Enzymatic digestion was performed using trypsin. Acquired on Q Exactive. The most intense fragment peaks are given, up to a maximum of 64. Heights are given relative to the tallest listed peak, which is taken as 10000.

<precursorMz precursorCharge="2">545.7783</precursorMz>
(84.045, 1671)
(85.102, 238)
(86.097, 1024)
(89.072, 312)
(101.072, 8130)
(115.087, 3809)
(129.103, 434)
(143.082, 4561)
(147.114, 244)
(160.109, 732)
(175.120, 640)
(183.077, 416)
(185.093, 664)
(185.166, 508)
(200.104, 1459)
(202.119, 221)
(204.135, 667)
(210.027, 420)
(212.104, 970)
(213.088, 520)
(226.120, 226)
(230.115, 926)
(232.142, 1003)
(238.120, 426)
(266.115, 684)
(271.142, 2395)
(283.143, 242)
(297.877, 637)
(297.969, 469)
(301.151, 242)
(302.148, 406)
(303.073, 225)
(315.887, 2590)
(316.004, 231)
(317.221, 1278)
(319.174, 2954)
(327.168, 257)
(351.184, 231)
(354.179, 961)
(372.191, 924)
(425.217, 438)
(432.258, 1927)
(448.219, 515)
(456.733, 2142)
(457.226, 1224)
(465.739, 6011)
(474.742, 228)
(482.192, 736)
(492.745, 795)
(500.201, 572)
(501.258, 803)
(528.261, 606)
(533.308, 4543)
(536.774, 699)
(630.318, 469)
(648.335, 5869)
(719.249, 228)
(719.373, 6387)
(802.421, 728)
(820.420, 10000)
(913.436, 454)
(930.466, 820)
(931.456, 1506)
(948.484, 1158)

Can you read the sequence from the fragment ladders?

The precursor ion (m/z 545.7783, charge 2+) has a neutral mass of 1089.542 Da.

In the y series, reading runs from the C-terminus and begins at water plus a proton (19.018):
y1 175.120: +156.102 = R
y2 232.142: +57.022 = G
y3 319.174: +87.032 = S
y4 432.258: +113.084 = L/I
y5 533.308: +101.050 = T
y6 648.335: +115.027 = D
y7 719.373: +71.038 = A
y8 820.420: +101.047 = T
y9 948.484: +128.064 = Q
From the final y ion to the whole peptide (MH+): 142.07 = tentatively A + A

Stepping through the b ions from the N-terminus, beginning from a proton (1.007):
b2 143.082: +142.075 = tentatively A + A
b3 271.142: +128.060 = Q
b4 372.191: +101.049 = T

Partial sequence: [142.075]QTADTLSGR. I and L are not distinguished.

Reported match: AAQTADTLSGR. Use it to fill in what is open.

AA weighs 142.074, for the gap of 142.075.
The peptide's calculated mass is 1089.541 Da.

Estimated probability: 99%
Labelled peaks: 175.120 = y1; 232.142 = y2; 319.174 = y3; 432.258 = y4; 533.308 = y5; 648.335 = y6; 719.373 = y7; 820.420 = y8; 948.484 = y9; 474.742 = y9++; 143.082 = b2; 271.142 = b3; 372.191 = b4; 302.148 = y3-NH3; 630.318 = y6-H2O; 351.184 = y7-H2O++; 930.466 = y9-H2O; 931.456 = y9-NH3; 465.739 = y9-H2O++; 501.258 = y10-H2O++; 354.179 = b4-H2O; 425.217 = b5-H2O; 115.087 = a2; 536.774 = p-H2O++; 200.104 = int. AQ; 202.119 = int. QT-CO; 212.104 = int. QT-H2O; 230.115 = int. QT; 283.143 = int. AQT-H2O; 301.151 = int. AQT; 84.045 = immonium Q-NH3; 86.097 = immonium L/I; 101.072 = immonium Q